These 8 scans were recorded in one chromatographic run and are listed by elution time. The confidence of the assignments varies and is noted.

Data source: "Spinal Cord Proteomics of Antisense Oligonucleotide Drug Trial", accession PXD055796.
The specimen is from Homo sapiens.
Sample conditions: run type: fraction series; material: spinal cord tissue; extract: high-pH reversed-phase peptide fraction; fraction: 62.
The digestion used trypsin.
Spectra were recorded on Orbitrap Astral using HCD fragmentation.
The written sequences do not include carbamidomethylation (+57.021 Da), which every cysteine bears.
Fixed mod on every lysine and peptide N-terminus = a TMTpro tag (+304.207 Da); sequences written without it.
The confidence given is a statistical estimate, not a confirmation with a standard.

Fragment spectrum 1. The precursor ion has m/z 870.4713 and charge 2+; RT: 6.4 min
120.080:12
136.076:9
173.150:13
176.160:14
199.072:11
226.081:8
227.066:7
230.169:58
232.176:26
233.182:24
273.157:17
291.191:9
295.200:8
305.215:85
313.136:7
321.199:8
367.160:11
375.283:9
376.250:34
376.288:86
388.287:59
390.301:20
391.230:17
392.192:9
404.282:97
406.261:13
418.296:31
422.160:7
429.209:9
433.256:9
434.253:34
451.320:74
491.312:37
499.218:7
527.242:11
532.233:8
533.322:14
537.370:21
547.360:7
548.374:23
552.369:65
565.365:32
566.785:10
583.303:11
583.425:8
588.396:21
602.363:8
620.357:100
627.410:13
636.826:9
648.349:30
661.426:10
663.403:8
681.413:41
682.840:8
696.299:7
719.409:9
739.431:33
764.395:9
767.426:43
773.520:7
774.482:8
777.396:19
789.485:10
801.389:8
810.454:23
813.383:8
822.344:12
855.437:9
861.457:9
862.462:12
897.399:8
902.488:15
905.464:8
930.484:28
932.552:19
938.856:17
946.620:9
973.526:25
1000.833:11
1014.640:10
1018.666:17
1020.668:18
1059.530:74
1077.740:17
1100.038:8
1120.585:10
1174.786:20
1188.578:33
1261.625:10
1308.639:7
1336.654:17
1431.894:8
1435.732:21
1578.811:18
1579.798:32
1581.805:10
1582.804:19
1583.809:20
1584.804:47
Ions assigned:
m/z 451.320: y1 +K
m/z 552.369: y2 +T
m/z 681.413: y3 +E
m/z 810.454: y4 +E
m/z 973.526: y5 +Y
m/z 1120.585: y6 +F
m/z 1336.654: y8 +SE
m/z 404.282: b1 +V
m/z 491.312: b2 +S
m/z 620.357: b3 +E
m/z 767.426: b4 +F
m/z 930.484: b5 +Y
m/z 1059.530: b6 +E
m/z 1188.578: b7 +E
m/z 663.403: y3-H2O
m/z 376.288: a1
m/z 739.431: a4
m/z 861.457: precursor-H2O^2+
m/z 120.080: Imm-F
m/z 136.076: Imm-Y
m/z 305.215: whole tag
Proposed peptide: VSEFYEETK, probability 99%
Formula: C67[13C]14H124N12[15N]4O25 | Calculated mass: 1738.9275 Da | Mass error: +0.3 ppm | Matched intensity: 43% | Source protein: Probable bifunctional dTTP/UTP pyrophosphatase/methyltransferase protein (ASMTL, O95671)

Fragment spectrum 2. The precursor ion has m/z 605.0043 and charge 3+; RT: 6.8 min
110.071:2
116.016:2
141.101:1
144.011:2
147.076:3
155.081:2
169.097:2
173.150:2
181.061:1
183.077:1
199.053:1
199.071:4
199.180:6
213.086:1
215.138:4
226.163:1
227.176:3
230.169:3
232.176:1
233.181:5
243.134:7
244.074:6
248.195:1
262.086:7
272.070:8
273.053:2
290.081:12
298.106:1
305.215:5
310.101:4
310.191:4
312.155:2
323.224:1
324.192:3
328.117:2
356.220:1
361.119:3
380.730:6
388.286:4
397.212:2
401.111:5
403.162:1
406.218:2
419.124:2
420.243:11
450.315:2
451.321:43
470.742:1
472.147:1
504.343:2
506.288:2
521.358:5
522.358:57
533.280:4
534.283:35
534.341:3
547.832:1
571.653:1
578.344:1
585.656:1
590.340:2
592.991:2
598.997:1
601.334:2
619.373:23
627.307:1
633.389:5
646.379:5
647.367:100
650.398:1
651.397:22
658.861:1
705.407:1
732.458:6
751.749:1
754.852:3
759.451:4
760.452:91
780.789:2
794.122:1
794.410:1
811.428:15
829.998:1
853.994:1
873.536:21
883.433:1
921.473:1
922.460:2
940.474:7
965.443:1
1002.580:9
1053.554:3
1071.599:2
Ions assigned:
m/z 451.321: y1 +K
m/z 226.163: y1^2+
m/z 522.358: y2 +A
m/z 651.397: y3 +E
m/z 811.428: y4 +C
m/z 406.218: y4^2+
m/z 940.474: y5 +E
m/z 470.742: y5^2+
m/z 1053.554: y6 +I
m/z 420.243: b1 +D
m/z 534.283: b2 +N
m/z 647.367: b3 +I
m/z 760.452: b4 +L
m/z 873.536: b5 +I
m/z 1002.580: b6 +E
m/z 504.343: y2-H2O
m/z 633.389: y3-H2O
m/z 794.410: y4-NH3
m/z 397.212: y4-H2O^2+
m/z 922.460: y5-H2O
m/z 506.288: a2
m/z 619.373: a3
m/z 732.458: a4
m/z 598.997: precursor-H2O^3+
m/z 199.180: int IL-CO
m/z 215.138: int IE-CO
m/z 227.176: int IL
m/z 243.134: int IE
m/z 262.086: int EC-CO
m/z 272.070: int EC-H2O
m/z 290.081: int EC
m/z 356.220: int LIE
m/z 361.119: int CEA
m/z 401.111: int ECE-H2O
m/z 403.162: int IEC
m/z 419.124: int ECE
m/z 305.215: whole tag
Proposed peptide: DNILIECEAK, probability 99%
Formula: C66[13C]14H135N15[15N]4O25S | Calculated mass: 1811.9948 Da | Mass error: -2.1 ppm | Matched intensity: 81% | Source protein: Neurofascin (NFASC, O94856)

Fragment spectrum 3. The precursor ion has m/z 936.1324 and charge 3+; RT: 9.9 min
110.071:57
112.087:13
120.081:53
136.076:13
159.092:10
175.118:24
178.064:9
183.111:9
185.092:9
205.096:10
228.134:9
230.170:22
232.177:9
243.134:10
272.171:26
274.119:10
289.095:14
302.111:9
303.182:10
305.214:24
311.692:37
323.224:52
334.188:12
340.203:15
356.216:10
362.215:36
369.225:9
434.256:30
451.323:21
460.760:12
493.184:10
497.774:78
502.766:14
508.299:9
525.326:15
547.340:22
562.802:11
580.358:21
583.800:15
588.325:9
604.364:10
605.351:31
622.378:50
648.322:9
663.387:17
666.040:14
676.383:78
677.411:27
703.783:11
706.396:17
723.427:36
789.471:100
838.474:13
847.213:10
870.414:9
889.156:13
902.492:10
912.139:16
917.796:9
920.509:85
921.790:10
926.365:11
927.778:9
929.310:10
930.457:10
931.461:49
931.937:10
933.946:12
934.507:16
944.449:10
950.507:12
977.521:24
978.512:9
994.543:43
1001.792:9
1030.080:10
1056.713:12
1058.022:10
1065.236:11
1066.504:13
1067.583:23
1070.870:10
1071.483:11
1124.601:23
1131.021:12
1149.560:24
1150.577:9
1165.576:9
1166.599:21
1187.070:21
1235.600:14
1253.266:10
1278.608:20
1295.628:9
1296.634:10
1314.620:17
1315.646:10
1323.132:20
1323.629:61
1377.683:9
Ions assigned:
m/z 175.118: y1 +R
m/z 272.171: y2 +P
m/z 525.326: y4 +PR
m/z 622.378: y5 +P
m/z 311.692: y5^2+
m/z 723.427: y6 +T
m/z 362.215: y6^2+
m/z 994.543: y9 +AAE
m/z 497.774: y9^2+
m/z 1166.599: y11 +GD
m/z 583.800: y11^2+
m/z 1295.628: y12 +E
m/z 648.322: y12^2+
m/z 870.414: y16^2+
m/z 1187.070: y21^2+
m/z 434.256: b1 +E
m/z 547.340: b2 +L
m/z 676.383: b3 +E
m/z 789.471: b4 +L
m/z 920.509: b5 +M
m/z 1067.583: b6 +F
m/z 1124.601: b7 +G
m/z 508.299: y4-NH3
m/z 605.351: y5-NH3
m/z 303.182: y5-NH3^2+
m/z 706.396: y6-NH3
m/z 977.521: y9-NH3
m/z 1149.560: y11-NH3
m/z 1278.608: y12-NH3
m/z 1377.683: y13-NH3
m/z 902.492: b5-H2O
m/z 930.457: precursor-NH3^3+
m/z 205.096: int FG
m/z 228.134: int QV
m/z 243.134: int LE
m/z 289.095: int CQ
m/z 356.216: int LEL
m/z 493.184: int FGCQ
m/z 112.087: Imm-R-NH3
m/z 120.081: Imm-F
m/z 305.214: whole tag
m/z 1296.634: y12 isotope
Proposed peptide: ELELMFGCQVEGDAAETPPRPR, probability 99%
Formula: C114[13C]7H193N31[15N]2O39S2 | Calculated mass: 2805.3750 Da | Mass error: +0.1 ppm | Matched intensity: 56% | Source protein: Dual specificity mitogen-activated protein kinase kinase 1 (MAP2K1, Q02750)

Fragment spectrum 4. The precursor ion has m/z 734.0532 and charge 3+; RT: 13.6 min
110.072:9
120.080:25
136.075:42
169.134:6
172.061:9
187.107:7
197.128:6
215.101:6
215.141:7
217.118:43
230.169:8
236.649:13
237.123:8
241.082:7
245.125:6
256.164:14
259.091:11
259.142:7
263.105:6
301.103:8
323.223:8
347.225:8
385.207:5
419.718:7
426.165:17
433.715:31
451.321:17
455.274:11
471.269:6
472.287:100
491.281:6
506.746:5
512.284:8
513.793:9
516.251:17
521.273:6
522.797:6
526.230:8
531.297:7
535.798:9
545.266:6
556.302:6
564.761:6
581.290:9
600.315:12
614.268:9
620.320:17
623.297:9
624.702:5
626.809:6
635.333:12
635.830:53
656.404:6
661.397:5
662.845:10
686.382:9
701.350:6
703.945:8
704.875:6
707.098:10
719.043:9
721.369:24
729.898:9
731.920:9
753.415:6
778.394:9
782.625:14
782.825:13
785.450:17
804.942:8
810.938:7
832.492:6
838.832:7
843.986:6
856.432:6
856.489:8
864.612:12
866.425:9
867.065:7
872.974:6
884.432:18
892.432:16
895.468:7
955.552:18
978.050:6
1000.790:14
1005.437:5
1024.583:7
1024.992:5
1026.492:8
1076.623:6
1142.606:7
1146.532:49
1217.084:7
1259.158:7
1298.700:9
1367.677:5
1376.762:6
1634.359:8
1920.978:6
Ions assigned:
m/z 472.287: y4
m/z 236.649: y4^2+
m/z 686.382: y6 +VD
m/z 785.450: y7 +V
m/z 856.489: y8 +A
m/z 955.552: y9 +V
m/z 491.281: b2 +EG
m/z 620.320: b3 +E
m/z 721.369: b4 +T
m/z 884.432: b5 +Y
m/z 1146.532: b7 +FD
m/z 259.142: y2-NH3
m/z 1298.700: y12-H2O
m/z 866.425: b5-H2O
m/z 856.432: a5
m/z 385.207: int DVVA
m/z 426.165: int YFD
m/z 120.080: Imm-F
m/z 136.075: Imm-Y
Proposed peptide: EGETYFDVVAVVDPVTR, probability 99%
Formula: C93[13C]7H155N21[15N]2O32 | Calculated mass: 2199.1384 Da | Mass error: -0.3 ppm | Matched intensity: 34% | Source protein: UDP-glucose:glycoprotein glucosyltransferase 1 (UGGT1, Q9NYU2)

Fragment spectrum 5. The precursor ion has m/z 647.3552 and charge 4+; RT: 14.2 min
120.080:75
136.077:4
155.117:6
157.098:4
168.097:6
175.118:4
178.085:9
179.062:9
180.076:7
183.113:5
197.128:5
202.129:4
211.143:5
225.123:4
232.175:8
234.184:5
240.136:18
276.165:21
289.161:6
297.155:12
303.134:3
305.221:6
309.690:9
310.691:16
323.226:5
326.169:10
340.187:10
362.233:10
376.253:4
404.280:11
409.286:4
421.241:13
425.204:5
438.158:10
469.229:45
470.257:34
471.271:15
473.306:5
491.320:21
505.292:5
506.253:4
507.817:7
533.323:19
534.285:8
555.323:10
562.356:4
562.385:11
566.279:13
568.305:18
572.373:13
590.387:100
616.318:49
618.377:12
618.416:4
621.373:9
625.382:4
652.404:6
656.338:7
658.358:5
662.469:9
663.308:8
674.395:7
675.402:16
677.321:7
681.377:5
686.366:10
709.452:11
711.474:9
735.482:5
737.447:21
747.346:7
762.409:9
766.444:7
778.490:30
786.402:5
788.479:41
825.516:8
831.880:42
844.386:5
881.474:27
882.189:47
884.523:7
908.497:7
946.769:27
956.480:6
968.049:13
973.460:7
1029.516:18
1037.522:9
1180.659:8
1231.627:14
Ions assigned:
m/z 175.118: y1 +R
m/z 276.165: y2 +T
m/z 1037.522: y8
m/z 1231.627: y10 +PP
m/z 616.318: y10^2+
m/z 376.253: b1 +A
m/z 505.292: b2 +E
m/z 618.377: b3 +L
m/z 675.402: b4 +G
m/z 788.479: b5 +I
m/z 762.409: y6-NH3
m/z 590.387: a3
m/z 326.169: int EVP
m/z 340.187: int PLE
m/z 469.229: int PLEE
m/z 566.279: int PPEEI
m/z 136.077: Imm-Y
Proposed peptide: AELGIPLEEVPPEEINYLTR, probability 99%
Formula: C111[13C]7H189N25[15N]2O37 | Calculated mass: 2585.3913 Da | Mass error: +0.1 ppm | Matched intensity: 30% | Source protein: Isopentenyl-diphosphate Delta-isomerase 1 (IDI1, Q13907)

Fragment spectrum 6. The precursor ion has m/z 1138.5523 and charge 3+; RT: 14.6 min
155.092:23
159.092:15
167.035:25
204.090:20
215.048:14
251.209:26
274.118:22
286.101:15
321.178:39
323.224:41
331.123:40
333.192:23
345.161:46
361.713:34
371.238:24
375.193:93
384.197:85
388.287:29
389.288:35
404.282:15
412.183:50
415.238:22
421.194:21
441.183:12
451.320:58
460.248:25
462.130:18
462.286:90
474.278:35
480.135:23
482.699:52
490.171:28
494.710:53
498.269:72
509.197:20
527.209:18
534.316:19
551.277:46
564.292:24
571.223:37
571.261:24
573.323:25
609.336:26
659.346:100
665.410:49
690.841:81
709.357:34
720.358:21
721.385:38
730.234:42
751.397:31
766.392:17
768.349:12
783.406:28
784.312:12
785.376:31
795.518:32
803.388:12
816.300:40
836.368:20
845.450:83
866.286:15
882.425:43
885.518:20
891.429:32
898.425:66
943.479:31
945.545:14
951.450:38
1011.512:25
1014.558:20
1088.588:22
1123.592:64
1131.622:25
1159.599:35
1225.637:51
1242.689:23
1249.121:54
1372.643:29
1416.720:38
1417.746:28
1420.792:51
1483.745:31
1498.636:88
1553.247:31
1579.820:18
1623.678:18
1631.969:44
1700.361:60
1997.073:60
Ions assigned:
m/z 659.346: y5
m/z 885.518: y7 +LL
m/z 1014.558: y8 +E
m/z 1242.689: y10 +DL
m/z 1416.720: y12 +SS
m/z 766.392: y13^2+ +D
m/z 404.282: b1 +V
m/z 751.397: b4 +MSE
m/z 898.425: b5 +M(+15.99)
m/z 1011.512: b6 +L
m/z 1372.643: b9 +TEM
m/z 321.178: y5-H2O^2+
m/z 1225.637: y10-NH3
Proposed peptide: VMSEM(+15.99)LTEMVPGQEDSSDLELLQELNR, probability 80%; VM(+15.99)SEMLTEMVPGQEDSSDLELLQELNR, probability 5%
Too few site-determining ions to place the modification firmly.
Source protein: TOM1-like protein 2 (TOM1L2, Q6ZVM7)

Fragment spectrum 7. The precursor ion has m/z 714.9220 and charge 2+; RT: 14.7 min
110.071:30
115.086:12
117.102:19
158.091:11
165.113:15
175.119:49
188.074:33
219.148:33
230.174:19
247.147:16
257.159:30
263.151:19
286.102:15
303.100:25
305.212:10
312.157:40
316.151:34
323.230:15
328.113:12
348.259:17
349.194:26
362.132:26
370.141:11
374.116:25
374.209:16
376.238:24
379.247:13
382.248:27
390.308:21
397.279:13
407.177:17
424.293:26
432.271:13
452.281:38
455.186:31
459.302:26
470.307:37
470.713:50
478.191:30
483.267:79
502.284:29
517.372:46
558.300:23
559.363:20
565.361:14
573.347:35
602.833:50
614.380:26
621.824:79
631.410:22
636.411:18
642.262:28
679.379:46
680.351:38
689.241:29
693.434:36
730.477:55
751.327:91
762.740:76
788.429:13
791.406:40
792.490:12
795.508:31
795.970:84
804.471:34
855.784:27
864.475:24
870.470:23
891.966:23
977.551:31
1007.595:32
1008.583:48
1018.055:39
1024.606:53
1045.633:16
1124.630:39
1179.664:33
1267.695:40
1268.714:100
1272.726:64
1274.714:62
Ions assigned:
m/z 175.119: y1 +R
m/z 680.351: y5
m/z 864.475: y7 +AL
m/z 977.551: y8 +L
m/z 452.281: b1 +F
m/z 565.361: b2 +L
m/z 636.411: b3 +A
m/z 1008.583: b6 +LVC
m/z 158.091: y1-NH3
m/z 257.159: y2-NH3
m/z 424.293: a1
m/z 305.212: whole tag
Proposed peptide: FLALVCFVR, probability 90%
Formula: C62[13C]7H110N14[15N]2O14S | Calculated mass: 1427.8284 Da | Mass error: +0.8 ppm | Matched intensity: 13% | Source protein: Ras-related GTP-binding protein D (RRAGD, Q9NQL2)

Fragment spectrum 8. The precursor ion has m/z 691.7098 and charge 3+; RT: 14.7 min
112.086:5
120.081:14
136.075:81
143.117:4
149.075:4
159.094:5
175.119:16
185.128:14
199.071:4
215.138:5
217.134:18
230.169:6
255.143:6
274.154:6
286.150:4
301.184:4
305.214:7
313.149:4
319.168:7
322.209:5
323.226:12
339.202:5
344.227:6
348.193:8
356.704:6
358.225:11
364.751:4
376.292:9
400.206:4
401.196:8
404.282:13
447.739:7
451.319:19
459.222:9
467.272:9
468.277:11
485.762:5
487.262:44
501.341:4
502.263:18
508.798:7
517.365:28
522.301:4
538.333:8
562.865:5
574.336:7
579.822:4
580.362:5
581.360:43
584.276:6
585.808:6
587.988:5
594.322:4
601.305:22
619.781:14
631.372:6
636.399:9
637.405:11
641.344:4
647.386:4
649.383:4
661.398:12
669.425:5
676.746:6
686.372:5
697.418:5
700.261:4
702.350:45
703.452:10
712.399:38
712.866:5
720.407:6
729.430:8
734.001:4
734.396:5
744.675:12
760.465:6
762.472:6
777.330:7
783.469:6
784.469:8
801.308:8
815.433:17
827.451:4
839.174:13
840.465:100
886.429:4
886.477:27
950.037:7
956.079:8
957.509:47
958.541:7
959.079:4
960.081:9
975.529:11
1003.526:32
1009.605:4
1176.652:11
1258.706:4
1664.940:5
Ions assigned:
m/z 175.119: y1 +R
m/z 487.262: y4 +PSQ
m/z 601.305: y5 +N
m/z 702.350: y6 +T
m/z 815.433: y7 +I
m/z 886.477: y8 +A
m/z 957.509: y9 +A
m/z 468.277: b1 +Y
m/z 581.360: b2 +I
m/z 712.399: b3 +M
m/z 840.465: b4 +Q
m/z 1003.526: b5 +Y
m/z 286.150: y2-NH3
m/z 584.276: y5-NH3
m/z 975.529: a5
m/z 185.128: int IA
m/z 215.138: int IT
m/z 313.149: int TNP
m/z 348.193: int YIA
m/z 112.086: Imm-R-NH3
m/z 136.075: Imm-Y
m/z 305.214: whole tag
Proposed peptide: YIMQYIAAITNPSQR, probability 99%
Formula: C87[13C]7H150N22[15N]2O26S | Calculated mass: 2072.1049 Da | Mass error: +1.3 ppm | Matched intensity: 51% | Source protein: Unconventional myosin-Id (MYO1D, O94832)